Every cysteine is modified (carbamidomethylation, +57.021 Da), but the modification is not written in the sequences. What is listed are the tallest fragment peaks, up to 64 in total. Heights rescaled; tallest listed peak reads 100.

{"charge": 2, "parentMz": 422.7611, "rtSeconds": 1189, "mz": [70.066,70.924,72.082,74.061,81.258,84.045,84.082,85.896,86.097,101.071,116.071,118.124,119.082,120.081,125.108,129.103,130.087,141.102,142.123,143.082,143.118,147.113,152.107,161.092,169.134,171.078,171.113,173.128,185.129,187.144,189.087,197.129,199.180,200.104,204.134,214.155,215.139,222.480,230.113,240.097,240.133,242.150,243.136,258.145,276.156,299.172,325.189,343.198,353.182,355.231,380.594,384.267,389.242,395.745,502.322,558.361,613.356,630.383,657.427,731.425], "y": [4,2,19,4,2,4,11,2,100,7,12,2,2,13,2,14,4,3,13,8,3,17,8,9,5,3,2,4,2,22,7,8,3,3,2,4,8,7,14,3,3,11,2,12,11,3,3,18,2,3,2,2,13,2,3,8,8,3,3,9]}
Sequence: LTQLIEK [confident, 99%]
Chemical formula: C38H69N9O12
Calculated monoisotopic mass: 843.5066 Da
Matched intensity: 64%
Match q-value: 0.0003
Protein: PITH domain-containing protein (SMACR_05952, A0A8S8ZSY9)
Location: 158-164
Fragment ions:
74.061  T immonium
84.045  E-H2O immonium
84.082  K-NH3 immonium
86.097  L/I immonium
101.071  Q immonium
129.103  y(1)-H2O
130.087  y(1)-NH3
147.113  y(1)
187.144  a(2)
197.129  b(2)-H2O
214.155  int(QL-CO)
215.139  b(2)
230.113  int(TQ)
242.150  int(QL)
243.136  int(IE)
258.145  y(2)-H2O
276.156  y(2)
325.189  b(3)-H2O
343.198  b(3)
389.242  y(3)
502.322  y(4)
613.356  y(5)-NH3
630.383  y(5)
731.425  y(6)

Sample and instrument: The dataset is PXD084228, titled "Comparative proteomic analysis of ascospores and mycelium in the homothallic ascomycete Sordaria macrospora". The analysed material came from Sordaria macrospora. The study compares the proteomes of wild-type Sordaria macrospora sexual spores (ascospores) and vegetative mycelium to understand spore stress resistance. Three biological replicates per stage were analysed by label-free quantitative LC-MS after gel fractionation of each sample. Sample conditions: genotype: wild type; medium: SWG medium. The proteins were cleaved with trypsin. Precursors were fragmented using HCD; instrument: Q Exactive HF.